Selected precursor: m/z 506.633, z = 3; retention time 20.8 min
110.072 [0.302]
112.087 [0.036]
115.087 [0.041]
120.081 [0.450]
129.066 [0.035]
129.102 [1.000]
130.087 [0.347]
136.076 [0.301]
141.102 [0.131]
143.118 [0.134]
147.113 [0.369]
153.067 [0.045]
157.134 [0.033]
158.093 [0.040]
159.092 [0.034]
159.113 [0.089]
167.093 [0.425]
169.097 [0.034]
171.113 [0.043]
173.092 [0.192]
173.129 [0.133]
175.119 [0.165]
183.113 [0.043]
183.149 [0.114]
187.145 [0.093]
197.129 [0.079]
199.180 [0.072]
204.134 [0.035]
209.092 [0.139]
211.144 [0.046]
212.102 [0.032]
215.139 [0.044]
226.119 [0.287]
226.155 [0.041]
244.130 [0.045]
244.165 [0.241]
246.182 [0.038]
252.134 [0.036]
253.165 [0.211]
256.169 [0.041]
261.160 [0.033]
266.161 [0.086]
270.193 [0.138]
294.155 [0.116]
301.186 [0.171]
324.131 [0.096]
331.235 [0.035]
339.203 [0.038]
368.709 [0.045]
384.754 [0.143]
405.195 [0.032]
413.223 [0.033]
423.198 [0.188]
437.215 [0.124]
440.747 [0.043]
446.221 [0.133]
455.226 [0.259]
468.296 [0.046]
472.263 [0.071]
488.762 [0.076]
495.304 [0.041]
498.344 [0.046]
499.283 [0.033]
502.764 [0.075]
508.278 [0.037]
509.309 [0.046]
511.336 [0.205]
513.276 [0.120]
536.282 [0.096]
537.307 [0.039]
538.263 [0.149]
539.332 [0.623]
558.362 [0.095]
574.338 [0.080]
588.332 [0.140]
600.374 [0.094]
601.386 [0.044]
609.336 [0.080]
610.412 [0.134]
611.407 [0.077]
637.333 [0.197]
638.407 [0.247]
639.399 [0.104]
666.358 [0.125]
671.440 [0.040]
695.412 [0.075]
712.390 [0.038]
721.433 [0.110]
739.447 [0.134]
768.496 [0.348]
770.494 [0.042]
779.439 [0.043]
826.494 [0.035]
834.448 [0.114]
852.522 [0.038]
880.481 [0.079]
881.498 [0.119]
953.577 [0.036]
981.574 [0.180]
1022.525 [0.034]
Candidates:
- IRPTAVTLEH(cam)VPK, 90%
Mods: carbamidomethylation on H10
Calculated mass: 1516.8726 Da
Share of listed intensity explained: 45%
Explained peaks:
110.072,imm H
112.087,imm R-NH3
129.102,y1-H2O+
130.087,y1-NH3+
147.113,y1+
175.119,b3-H2O++
226.155,y2-H2O+
244.165,y2+
253.165,b2-NH3+
261.160,b5-H2O++
270.193,b2+
423.198,EH(cam)V internal
437.215,LEH(cam) internal
440.747,y7++
468.296,b4+
511.336,a5+
536.282,LEH(cam)V internal
537.307,y4+
538.263,TLEH(cam) internal
539.332,b5+
588.332,b10++
638.407,b6+
666.358,y5+
721.433,b7-H2O+
739.447,b7+
779.439,y6+
852.522,b8+
880.481,y7+
953.577,a9+
981.574,b9+

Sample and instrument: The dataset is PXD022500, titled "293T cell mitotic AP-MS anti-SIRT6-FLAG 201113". Taxonomy: Homo sapiens. Experimental condition: strain: HEK293T; material: cells; treatment: paclitaxel (mitotic arrest); time: mitosis; medium: DMEM with 10% fetal bovine serum; extract: anti-FLAG immunoprecipitation, in-gel digest. Enzymatic digestion was performed using trypsin. Spectra were recorded on Q Exactive HF using HCD fragmentation.